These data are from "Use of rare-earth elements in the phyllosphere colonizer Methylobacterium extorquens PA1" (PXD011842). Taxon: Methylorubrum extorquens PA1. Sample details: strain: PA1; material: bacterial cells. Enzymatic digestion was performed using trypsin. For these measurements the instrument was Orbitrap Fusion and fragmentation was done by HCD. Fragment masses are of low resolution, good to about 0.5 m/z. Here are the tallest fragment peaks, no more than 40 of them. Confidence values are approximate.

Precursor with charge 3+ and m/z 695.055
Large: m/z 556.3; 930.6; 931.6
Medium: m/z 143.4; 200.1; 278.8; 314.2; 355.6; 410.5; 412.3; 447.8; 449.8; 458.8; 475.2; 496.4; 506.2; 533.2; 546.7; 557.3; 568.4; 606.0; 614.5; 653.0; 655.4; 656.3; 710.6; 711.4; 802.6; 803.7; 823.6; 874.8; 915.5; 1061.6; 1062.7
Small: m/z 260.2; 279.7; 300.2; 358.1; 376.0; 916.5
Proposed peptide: QNALIAVLAQMGAFVPAAAAR - 0.90
Modifications: none | Matched intensity: 52% | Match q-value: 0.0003 | From protein: DNA mismatch repair protein MutS (mutS, A0AAX3WD35) | Location: 674-694 | Organism: Methylorubrum extorquens | Precursor neutral mass: 2082.143 Da | Order taken from the database: Q1-A3, L4-V7, A9-Q10, P16-R21
Assigned peaks: y6 (556.3) | y6++ (278.8) | y7 (655.4) | y8 (802.6) | y10 (930.6) | y11 (1061.6) | b3 (314.2) | b7 (710.6) | b8 (823.6) | b12++ (606.0) | b11-H2O++ (568.4) | y6 M+1 (557.3) | y10 M+1 (931.6) | y11 M+1 (1062.7)